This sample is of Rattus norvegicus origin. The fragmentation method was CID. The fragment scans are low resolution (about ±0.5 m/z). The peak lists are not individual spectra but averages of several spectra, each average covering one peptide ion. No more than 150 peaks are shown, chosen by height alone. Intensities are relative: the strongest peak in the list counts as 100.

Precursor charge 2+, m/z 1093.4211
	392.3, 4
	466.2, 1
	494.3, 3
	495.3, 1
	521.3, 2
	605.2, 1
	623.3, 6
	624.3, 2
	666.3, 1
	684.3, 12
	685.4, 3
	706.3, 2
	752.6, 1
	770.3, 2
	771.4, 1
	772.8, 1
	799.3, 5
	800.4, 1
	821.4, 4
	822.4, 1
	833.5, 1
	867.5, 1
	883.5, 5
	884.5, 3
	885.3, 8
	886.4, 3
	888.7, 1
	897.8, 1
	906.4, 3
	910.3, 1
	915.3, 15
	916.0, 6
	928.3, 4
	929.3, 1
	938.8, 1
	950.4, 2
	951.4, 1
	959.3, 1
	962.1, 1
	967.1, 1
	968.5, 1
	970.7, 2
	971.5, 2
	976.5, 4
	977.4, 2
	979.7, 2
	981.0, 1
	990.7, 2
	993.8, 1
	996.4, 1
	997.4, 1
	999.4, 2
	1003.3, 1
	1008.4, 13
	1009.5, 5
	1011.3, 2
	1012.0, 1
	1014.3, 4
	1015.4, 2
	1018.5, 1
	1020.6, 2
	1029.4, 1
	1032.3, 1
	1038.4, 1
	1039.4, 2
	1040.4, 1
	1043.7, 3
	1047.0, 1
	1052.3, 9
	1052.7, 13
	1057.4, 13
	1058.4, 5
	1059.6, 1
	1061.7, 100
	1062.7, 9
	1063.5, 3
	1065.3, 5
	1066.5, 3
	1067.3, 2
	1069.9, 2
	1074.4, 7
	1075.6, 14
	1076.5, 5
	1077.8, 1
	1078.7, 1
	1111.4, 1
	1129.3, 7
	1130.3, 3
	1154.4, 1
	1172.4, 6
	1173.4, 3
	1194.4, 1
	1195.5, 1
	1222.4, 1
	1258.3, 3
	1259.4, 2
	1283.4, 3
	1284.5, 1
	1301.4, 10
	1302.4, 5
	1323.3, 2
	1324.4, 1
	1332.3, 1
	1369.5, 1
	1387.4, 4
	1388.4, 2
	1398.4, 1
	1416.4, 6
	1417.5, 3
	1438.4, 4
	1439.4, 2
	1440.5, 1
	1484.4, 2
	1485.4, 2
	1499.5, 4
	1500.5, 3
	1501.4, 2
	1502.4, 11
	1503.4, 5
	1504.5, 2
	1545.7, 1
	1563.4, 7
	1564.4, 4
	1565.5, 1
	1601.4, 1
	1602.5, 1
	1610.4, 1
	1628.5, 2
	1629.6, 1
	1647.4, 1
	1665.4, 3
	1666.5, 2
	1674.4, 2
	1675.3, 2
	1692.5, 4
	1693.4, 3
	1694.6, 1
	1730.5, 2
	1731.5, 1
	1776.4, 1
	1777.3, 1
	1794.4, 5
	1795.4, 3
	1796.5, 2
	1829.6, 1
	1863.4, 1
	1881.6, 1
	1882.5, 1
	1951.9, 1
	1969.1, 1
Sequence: GLGEHEM[+15.9949]DEDEEDYESSAK
Reliability: confident, 99%
Molecular formula: C87H128N22O42S | Calculated mass: 2184.8277 Da | From protein: Leucyl-cystinyl aminopeptidase (Lnpep, P97629) | Position in protein: 57-75 | Organism: Rattus norvegicus
Assignments: b5 at 494.3, b5 isotope at 495.3, y5 at 521.3, b6 at 623.3, b6 isotope at 624.3, y6 at 684.3, y6 isotope at 685.4, b7 at 770.3, b7 isotope at 771.4, y7 at 799.3, y7 isotope at 800.4, b8 at 885.3, b8 isotope at 886.4, y15++ at 915.3, y8 at 928.3, y8 isotope at 929.3, y17++ at 1008.4, b9 at 1014.3, b9 isotope at 1015.4, y9-H2O at 1039.4, y9-H2O isotope at 1040.4, y9 at 1057.4, y9 isotope at 1058.4, b10 at 1129.3, b10 isotope at 1130.3, y10 at 1172.4, y10 isotope at 1173.4, b11 at 1258.3, b11 isotope at 1259.4, y11-H2O at 1283.4, y11-H2O isotope at 1284.5, y11 at 1301.4, y11 isotope at 1302.4, b12 at 1387.4, b12 isotope at 1388.4, y12 at 1416.4, y12 isotope at 1417.5, b13-H2O at 1484.4, b13-H2O isotope at 1485.4, b13 at 1502.4, b13 isotope at 1503.4, y13 at 1563.4, y13 isotope at 1564.4, b14 at 1665.4, b14 isotope at 1666.5, y14 at 1692.5, y14 isotope at 1693.4